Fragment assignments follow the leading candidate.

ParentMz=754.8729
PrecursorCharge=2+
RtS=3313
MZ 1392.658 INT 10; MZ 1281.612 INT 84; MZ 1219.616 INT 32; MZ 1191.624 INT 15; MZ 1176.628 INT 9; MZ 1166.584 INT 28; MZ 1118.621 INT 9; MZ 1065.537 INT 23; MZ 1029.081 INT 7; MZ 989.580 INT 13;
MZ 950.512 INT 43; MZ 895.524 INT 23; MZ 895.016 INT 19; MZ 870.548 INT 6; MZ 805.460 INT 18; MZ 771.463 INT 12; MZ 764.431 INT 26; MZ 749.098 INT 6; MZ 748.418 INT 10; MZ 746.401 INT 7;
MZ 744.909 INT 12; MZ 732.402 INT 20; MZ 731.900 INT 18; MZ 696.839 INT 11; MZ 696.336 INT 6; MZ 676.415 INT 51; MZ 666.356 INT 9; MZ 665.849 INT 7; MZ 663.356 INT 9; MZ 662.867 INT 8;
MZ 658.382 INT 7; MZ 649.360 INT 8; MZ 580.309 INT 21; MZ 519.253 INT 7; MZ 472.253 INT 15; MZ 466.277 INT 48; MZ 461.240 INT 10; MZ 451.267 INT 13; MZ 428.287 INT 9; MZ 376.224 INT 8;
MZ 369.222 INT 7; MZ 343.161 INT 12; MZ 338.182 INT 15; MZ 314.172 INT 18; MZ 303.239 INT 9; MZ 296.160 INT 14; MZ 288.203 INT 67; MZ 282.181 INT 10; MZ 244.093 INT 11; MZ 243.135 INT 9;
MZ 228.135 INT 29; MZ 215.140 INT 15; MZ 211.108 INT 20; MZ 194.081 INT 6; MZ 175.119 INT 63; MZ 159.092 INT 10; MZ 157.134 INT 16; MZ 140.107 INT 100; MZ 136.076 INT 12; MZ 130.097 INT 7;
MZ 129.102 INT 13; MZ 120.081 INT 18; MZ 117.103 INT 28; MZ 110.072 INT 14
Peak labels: {"136.08": "imm(Y)", "159.09": "imm(W)", "175.12": "y1", "211.11": "b2-NH3", "228.14": "b2", "338.18": "y2", "343.16": "b3", "451.27": "y3", "580.31": "y4", "696.34": "y10-H2O 2+", "764.43": "y5", "950.51": "y6", "1065.54": "y7", "1166.58": "y8", "1281.61": "y9"}
Proposed peptide: VQDTDWK[Propionyl]ELYR
P(correct): 0.90
Error: +0.4 ppm | Matched intensity: 33% | Cleavages seen: 9 of 10 | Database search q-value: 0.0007 | Taxon: Homo sapiens | Measured neutral mass: 1507.731 Da | Order taken from the database: V1-Q2

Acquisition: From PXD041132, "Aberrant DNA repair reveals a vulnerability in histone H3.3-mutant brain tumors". Sample source (organism): Homo sapiens. Sample details: strain: U2OS; material: cells (histone gel bands from total extract). The proteins were cleaved with trypsin. The fragmentation method was HCD, and the measurements were made on Q Exactive HF.